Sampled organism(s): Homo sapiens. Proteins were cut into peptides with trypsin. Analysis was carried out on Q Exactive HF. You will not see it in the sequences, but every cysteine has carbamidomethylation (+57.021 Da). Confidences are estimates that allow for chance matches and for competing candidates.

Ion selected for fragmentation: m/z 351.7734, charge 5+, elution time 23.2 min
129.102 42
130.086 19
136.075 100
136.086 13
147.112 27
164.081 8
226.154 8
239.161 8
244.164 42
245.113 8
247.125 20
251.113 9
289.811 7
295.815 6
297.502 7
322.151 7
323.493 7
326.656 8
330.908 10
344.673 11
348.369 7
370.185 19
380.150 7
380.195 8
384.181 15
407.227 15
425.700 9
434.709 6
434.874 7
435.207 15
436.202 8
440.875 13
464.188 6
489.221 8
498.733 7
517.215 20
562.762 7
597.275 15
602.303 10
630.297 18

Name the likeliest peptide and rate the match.
[+26.0157]-HSEHIHTQAGSHYPK
ID confidence: 90%
Also possible: -

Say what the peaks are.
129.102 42 y1-H2O
130.086 19 y1-NH3
136.075 100 imm Y
136.086 13 a1
147.112 27 y1
164.081 8 b1
226.154 8 y2-H2O
239.161 8 none
244.164 42 y2
245.113 8 none
247.125 20 none
251.113 9 b2
289.811 7 none
295.815 6 none
297.502 7 none
322.151 7 none
323.493 7 none
326.656 8 none
330.908 10 none
344.673 11 y6++
348.369 7 precursor-NH3^5
370.185 19 none
380.150 7 none
380.195 8 y7++
384.181 15 b6++
407.227 15 y3
425.700 9 b7-H2O++
434.709 6 b7++
434.874 7 none
435.207 15 none
436.202 8 none
440.875 13 none
464.188 6 none
489.221 8 a4
498.733 7 b8++
517.215 20 b4
562.762 7 b10++
597.275 15 b11-H2O++
602.303 10 a5
630.297 18 b5

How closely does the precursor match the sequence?
Referenced to the computed m/z of 351.7730, the error is +1.2 ppm.

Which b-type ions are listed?
b1, b2, b4, b5, b6, b7, b8 and b10.

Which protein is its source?
Filaggrin-2 (FLG2, Q5D862), residues 1288 to 1302.